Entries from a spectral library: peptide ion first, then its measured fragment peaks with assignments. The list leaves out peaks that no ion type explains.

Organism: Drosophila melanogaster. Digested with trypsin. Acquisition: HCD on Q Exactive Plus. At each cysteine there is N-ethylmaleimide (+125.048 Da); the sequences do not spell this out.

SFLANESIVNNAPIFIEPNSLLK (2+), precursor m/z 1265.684
235.11, 963 "b2"
244.09, 509 "int. NE"
331.13, 522 "int. NES"
348.19, 1282 "b3"
419.23, 501 "b4"
516.25, 614 "b5-NH3"
533.27, 499 "b5"
644.30, 724 "b6-H2O"
645.29, 980 "b6-NH3"
662.31, 1473 "b6"
671.41, 8213 "y6"
731.33, 811 "b7-H2O"
732.32, 630 "b7-NH3"
749.35, 811 "b7"
782.44, 1008 "y7-H2O"
800.45, 5068 "y7"
844.42, 1556 "b8-H2O"
862.43, 602 "b8"
913.53, 1473 "y8"
943.49, 605 "b9-H2O"
944.48, 618 "b9-NH3"
961.50, 554 "b9"
1060.60, 3215 "y9"
1189.58, 560 "b11"
1243.59, 1158 "b12-NH3"
1260.62, 2297 "b12"
1270.74, 10000 "y11"
1341.78, 2976 "y12"
1455.82, 1755 "y13"
1552.83, 643 "y14-NH3"
1569.86, 5239 "y14"
1668.93, 4714 "y15"
1782.02, 1071 "y16"
1869.05, 1476 "y17"
Match probability: 99%

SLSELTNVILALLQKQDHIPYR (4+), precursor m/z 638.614
185.13, 1300 "int. LA"
189.09, 2610 "int. SE-CO"
201.12, 5269 "b2"
215.14, 1117 "int. LT"
216.10, 1318 "int. TN"
217.08, 5337 "int. SE"
242.15, 840 "int. LQ"
288.16, 682 "b3"
298.21, 851 "int. ILA"
315.17, 1061 "int. TNV"
330.17, 1694 "int. LSE"
428.25, 959 "int. LTNV"
435.24, 5547 "y3"
528.78, 682 "y8++"
548.32, 953 "y4"
592.81, 708 "y9++"
641.04, 807 "y16+++"
649.35, 1608 "y10++"
674.72, 1199 "y17+++"
685.38, 2065 "y5"
705.90, 2305 "y11++"
712.42, 1271 "y18+++"
741.42, 4861 "y12++"
784.44, 873 "y20+++"
797.96, 8398 "y13++"
800.40, 704 "y6"
826.43, 877 "b8-H2O"
854.50, 10000 "y14++"
904.03, 2891 "y15++"
928.46, 1312 "y7"
961.05, 4055 "y16++"
1011.58, 4531 "y17++"
1056.56, 1334 "y8"
1068.12, 3025 "y18++"
1184.62, 1092 "y9"
1297.70, 787 "y10"
Match probability: 99%

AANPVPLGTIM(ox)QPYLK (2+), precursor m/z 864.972
129.10, 988 "y1-H2O"
136.08, 540 "Y immonium"
143.08, 643 "b2"
147.11, 568 "y1"
169.13, 2644 "int. PV-CO"
197.13, 1050 "int. PV"
212.10, 842 "int. NP"
257.12, 2549 "b3"
268.17, 400 "int. PLG"
283.14, 413 "int. ANP"
311.17, 1987 "int. NPV"
337.15, 703 "b4-NH3"
354.18, 3215 "b4"
408.22, 988 "int. NPVP"
425.25, 2268 "a5"
436.22, 2174 "b5-NH3"
453.25, 1528 "b5"
520.31, 861 "y4"
638.85, 3372 "y11++"
795.41, 606 "y6"
1066.56, 1146 "y9"
1212.70, 3184 "y11-CH4SO"
1258.69, 403 "y11-H2O"
1276.70, 10000 "y11"
1472.82, 550 "y13"
Match probability: 99%

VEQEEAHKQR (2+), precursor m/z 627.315
101.07, 3163 "Q immonium"
175.12, 2461 "y1"
201.12, 3568 "a2"
229.12, 4351 "b2"
303.18, 1849 "y2"
357.18, 1739 "b3"
431.27, 2075 "y3"
504.25, 5008 "y8-H2O++"
513.26, 10000 "y8++"
568.77, 3984 "y9-H2O++"
577.78, 4973 "y9++"
618.31, 1718 "precursor-H2O++"
618.81, 2997 "precursor-NH3++"
639.37, 4830 "y5"
897.46, 2745 "y7"
1025.52, 4026 "y8"
Match probability: 99%

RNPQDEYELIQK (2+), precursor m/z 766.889
129.10, 7485 "y1-H2O"
130.09, 2513 "y1-NH3"
136.08, 2795 "Y immonium"
147.11, 5582 "y1"
257.16, 3750 "y2-H2O"
258.14, 7432 "y2-NH3"
271.15, 1598 "b2"
275.17, 4943 "y2"
516.72, 2308 "b8++"
740.33, 2327 "b6"
1032.44, 2654 "b8"
1145.52, 4102 "b9"
1230.61, 2970 "a10"
1258.60, 10000 "b10"
Match probability: 99%

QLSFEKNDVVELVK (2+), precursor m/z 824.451
120.08, 970 "F immonium"
129.10, 1657 "y1-H2O"
130.09, 643 "y1-NH3"
147.11, 1291 "y1"
214.16, 1616 "a2"
229.12, 358 "int. VE"
242.15, 1062 "b2"
246.18, 876 "y2"
311.17, 497 "b3-H2O"
329.18, 493 "b3"
359.27, 1108 "y3"
488.31, 545 "y4"
572.29, 429 "b10-NH3++"
587.28, 426 "b5-H2O"
587.38, 354 "y5"
636.32, 456 "b11-H2O++"
645.32, 642 "b11++"
686.45, 411 "y6"
703.88, 1197 "y12++"
760.42, 511 "y13++"
815.45, 4835 "precursor-H2O++"
815.94, 10000 "precursor-NH3++"
915.51, 910 "y8"
945.43, 397 "b8-NH3"
1043.61, 1179 "y9"
1044.50, 540 "b9-NH3"
1172.66, 720 "y10"
1272.61, 412 "b11-NH3"
1289.64, 398 "b11"
1319.72, 509 "y11"
1406.75, 1078 "y12"
Match probability: 99%